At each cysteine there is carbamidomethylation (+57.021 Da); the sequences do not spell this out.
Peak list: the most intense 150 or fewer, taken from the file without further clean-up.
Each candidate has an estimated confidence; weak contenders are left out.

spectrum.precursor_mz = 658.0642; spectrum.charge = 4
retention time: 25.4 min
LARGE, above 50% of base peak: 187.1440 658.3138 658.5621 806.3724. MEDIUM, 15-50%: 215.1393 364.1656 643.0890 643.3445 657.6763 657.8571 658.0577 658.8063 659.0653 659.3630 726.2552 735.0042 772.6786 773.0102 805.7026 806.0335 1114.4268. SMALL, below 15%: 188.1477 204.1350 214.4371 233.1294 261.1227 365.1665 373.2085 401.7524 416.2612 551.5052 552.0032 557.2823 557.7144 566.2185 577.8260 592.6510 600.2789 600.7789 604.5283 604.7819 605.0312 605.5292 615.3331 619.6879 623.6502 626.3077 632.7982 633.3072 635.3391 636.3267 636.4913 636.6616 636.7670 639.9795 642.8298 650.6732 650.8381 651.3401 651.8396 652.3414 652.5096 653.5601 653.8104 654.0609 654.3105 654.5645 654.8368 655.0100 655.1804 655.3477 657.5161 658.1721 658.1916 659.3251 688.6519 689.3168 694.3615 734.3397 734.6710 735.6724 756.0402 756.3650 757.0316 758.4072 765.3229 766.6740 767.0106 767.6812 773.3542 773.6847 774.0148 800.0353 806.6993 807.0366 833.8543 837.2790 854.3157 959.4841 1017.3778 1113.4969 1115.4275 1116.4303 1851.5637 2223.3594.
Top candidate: TLVDHQRIHTGEKPYQCSDCGK
How sure: very high, 99%
Other candidates: none
PTMs: only the fixed ones | Formula: C109H173N35O37S2 | Matched intensity: 46% | Cleavages seen: 15 of 21 | Protein match: Zinc finger protein 445 (ZNF445, P59923) | Organism: Homo sapiens | Measured neutral mass: 2628.228 Da | Order not shown by the fragments: R7-I8, T10-K13, S18-D19, G21-K22
Marked peaks:
| m/z | ion |
|---|---|
| 187.1440 | a2+ |
| 806.3724 | y20+++ 13C2 |
| 806.0335 | y20+++ 13C |
| 215.1393 | b2+ |
| 805.7026 | y20+++ |
| 364.1656 | y3+ |
| 1114.4268 | y9+ |
| 773.0102 | y19+++ 13C |
| 772.6786 | y19+++ |
| 726.2552 | y6+ |
| 735.0042 | y18+++ 13C2 |
| 653.8104 | precursor-NH3++++ |
| 734.6710 | y18+++ 13C |
| 605.0312 | y20++++ 13C2 |
| 604.5283 | y20++++ |
| 1115.4275 | y9+ 13C |
| 734.3397 | y18+++ |
| 632.7982 | y21++++ |
| 654.0609 | precursor-NH3++++ 13C |
| 694.3615 | b6+ |
| 654.3105 | precursor-NH3++++ 13C2 |
| 688.6519 | y17+++ |
| 557.7144 | y9++ |
| 653.5601 | precursor-H2O++++ |
| 188.1477 | a2+ 13C |
| 854.3157 | y7+ |
| 765.3229 | y13++ |
| 604.7819 | y20++++ 13C |
| 1116.4303 | y9+ 13C2 |
| 1017.3778 | y8+ |
| 566.2185 | y5+ |
| 833.8543 | y14++ |
| 233.1294 | int. PY-CO |
| 204.1350 | y2+ |
| 837.2790 | y7-NH3+ |
| 758.4072 | b13++ |
| 592.6510 | b15+++ |
| 654.5645 | precursor-NH3++++ 13C3 |
| 635.3391 | b16+++ |
| 365.1665 | y3+ 13C |
| 261.1227 | int. PY |

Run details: Species: Homo sapiens. Proteins were cut into peptides with trypsin. How were the ions fragmented? By HCD.